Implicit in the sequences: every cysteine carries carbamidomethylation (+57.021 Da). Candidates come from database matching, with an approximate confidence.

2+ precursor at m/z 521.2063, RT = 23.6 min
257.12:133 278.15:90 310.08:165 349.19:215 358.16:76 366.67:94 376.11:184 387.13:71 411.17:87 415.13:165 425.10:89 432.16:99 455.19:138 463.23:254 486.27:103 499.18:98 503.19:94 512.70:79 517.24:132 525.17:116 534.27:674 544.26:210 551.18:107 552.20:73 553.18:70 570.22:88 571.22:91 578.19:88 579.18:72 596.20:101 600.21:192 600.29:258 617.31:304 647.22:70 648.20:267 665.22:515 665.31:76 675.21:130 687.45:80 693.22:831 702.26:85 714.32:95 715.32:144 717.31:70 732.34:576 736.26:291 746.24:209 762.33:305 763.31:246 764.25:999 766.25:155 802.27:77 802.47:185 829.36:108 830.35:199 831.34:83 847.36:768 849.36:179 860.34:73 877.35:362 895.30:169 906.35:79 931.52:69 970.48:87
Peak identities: -
Candidate: unidentified
Observed mass: 1040.398 Da

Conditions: organism=Adineta vaga. Peptides were produced with trypsin as the protease. Spectrometer: timsTOF Pro.